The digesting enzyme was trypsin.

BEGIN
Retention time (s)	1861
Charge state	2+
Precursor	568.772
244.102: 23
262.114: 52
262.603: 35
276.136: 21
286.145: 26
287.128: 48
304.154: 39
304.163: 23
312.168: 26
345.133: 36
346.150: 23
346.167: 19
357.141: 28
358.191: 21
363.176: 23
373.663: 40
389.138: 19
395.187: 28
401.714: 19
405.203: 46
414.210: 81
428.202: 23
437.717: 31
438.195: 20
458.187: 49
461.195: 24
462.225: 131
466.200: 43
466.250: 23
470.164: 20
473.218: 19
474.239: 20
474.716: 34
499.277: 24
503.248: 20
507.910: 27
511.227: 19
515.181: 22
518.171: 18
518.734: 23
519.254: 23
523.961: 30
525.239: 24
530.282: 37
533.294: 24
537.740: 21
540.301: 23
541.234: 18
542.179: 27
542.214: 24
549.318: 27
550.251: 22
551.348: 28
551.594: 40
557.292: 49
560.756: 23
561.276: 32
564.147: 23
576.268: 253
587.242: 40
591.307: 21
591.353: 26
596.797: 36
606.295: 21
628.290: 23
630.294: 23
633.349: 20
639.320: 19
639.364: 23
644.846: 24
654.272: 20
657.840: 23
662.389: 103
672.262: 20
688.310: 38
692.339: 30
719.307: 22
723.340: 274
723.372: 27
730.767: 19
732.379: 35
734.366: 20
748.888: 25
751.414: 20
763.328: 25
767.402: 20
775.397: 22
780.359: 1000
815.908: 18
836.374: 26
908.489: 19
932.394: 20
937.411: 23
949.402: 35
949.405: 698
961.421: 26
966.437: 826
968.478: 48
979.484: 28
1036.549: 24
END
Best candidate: AVWGFNGTER - confident, 99%
Chemical formula: C51H73N15O15
Residues the ladder does not order: A1-V2, E9-R10
Matched peaks:
  304.163 y(2)
  405.203 y(3)
  462.225 y(4)
  576.268 y(5)
  723.340 y(6)
  780.359 y(7)
  966.437 y(8)
  414.210 b(4)
  561.276 b(5)
  286.145 y(2)-H2O
  287.128 y(2)-NH3
  763.328 y(7)-NH3
  949.405 y(8)-NH3
  474.716 y(8)-H2O²⁺
  262.114 internal-FN